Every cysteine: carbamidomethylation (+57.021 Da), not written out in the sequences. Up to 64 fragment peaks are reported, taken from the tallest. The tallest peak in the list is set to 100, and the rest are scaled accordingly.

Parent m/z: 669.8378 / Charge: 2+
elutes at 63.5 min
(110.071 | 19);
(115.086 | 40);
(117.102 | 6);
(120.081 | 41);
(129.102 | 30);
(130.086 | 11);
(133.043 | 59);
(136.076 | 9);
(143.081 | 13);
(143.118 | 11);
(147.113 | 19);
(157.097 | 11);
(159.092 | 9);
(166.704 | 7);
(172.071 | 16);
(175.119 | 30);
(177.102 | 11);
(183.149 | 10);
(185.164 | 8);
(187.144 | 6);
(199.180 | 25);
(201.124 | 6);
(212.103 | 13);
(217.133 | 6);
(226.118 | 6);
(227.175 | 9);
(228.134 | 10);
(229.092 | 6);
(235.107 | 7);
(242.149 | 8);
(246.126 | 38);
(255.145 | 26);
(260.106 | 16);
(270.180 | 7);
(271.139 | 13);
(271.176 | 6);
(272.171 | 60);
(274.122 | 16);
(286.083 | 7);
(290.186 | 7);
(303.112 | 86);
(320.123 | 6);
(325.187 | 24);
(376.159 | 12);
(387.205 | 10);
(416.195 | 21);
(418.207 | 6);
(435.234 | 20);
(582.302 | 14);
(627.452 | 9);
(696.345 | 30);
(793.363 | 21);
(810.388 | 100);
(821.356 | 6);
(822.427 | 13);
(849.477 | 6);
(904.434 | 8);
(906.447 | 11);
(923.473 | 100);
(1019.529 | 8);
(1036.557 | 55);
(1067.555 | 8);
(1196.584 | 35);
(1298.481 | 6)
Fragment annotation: 175.119 y(1)+ +R, 272.171 y(2)+ +P, 435.234 y(3)+ +Y, 582.302 y(4)+ +F, 696.345 y(5)+ +N, 810.388 y(6)+ +N, 923.473 y(7)+ +L, 1036.557 y(8)+ +L, 1196.584 y(9)+ +C, 143.081 b(1)+ +(+43.01)-V, 303.112 b(2)+ +C, 416.195 b(3)+ +L, 904.434 b(7)+, 255.145 y(2)-NH3+, 418.207 y(3)-NH3+, 793.363 y(6)-NH3+, 906.447 y(7)-NH3+, 1019.529 y(8)-NH3+, 115.086 a(1)+, 199.180 internal-LL-CO, 227.175 internal-LL, 228.134 internal-LN, 229.092 internal-NN, 246.126 internal-CL-CO, 274.122 internal-CL, 376.159 internal-NNF, 387.205 internal-CLL, 120.081 immonium F, 133.043 immonium C(cam), 136.076 immonium Y
Likeliest peptide: (+43.01)-VCLLNNFYPR, probability 99%
Mods: carbamylation on the N-terminus | Calculated monoisotopic mass: 1337.6550 Da | Explained intensity: 72% | Cleavages seen: 9 of 9 | Observed mass: 1337.661 Da | Order not shown by the fragments: none

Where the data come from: Species sampled: Homo sapiens. Recorded for this sample: clinical group: histologically normal; time: adult; material: lung; extract: basic reversed-phase peptide fractionation; method: basic reversed-phase fractionation, LTQ Orbitrap Velos; fraction: 01. MS2 fragmentation method: HCD.